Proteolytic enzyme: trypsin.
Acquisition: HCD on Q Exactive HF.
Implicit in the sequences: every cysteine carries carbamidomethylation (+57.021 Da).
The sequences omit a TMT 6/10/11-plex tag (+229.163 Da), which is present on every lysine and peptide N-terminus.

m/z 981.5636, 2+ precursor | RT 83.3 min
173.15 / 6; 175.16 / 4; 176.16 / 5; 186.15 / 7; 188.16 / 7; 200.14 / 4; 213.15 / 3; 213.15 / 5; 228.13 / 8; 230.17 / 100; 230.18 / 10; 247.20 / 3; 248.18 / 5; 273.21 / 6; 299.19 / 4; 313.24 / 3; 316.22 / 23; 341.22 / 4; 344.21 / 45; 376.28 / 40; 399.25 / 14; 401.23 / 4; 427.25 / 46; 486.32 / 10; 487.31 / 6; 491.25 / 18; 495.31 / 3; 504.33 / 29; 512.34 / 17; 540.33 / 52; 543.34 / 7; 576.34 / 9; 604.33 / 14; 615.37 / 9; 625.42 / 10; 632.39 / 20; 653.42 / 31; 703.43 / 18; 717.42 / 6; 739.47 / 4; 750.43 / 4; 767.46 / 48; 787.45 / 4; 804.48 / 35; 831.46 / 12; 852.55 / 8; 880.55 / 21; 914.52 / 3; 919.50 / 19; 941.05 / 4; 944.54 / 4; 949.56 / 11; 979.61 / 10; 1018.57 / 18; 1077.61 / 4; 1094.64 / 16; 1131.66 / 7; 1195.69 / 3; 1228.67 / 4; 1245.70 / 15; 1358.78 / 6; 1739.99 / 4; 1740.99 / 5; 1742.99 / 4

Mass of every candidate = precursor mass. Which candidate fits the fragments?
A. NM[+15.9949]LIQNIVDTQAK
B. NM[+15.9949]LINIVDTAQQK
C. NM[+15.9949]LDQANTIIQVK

It is B, NM[+15.9949]LINIVDTAQQK.

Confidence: near certain, 99%
Interpreted peaks:
376.28: y1 +K
504.33: y2 +Q
632.39: y3 +Q
703.43: y4 +A
804.48: y5 +T
919.50: y6 +D
1018.57: y7 +V
1131.66: y8 +I
1245.70: y9 +N
1358.78: y10 +I
344.21: b1 +N
491.25: b2 +M[+15.9949]
604.33: b3 +L
717.42: b4 +I
831.46: b5 +N
944.54: b6 +I
486.32: y2-H2O
487.31: y2-NH3
615.37: y3-NH3
787.45: y5-NH3
1228.67: y9-NH3
427.25: b2-CH4SO
540.33: b3-CH4SO
653.42: b4-CH4SO
767.46: b5-CH4SO
880.55: b6-CH4SO
979.61: b7-CH4SO
1094.64: b8-CH4SO
1195.69: b9-CH4SO
316.22: a1
576.34: a3
949.56: p-CH4SO^2
200.14: internal IN-CO
228.13: internal IN
341.22: internal LIN
230.17: intact tag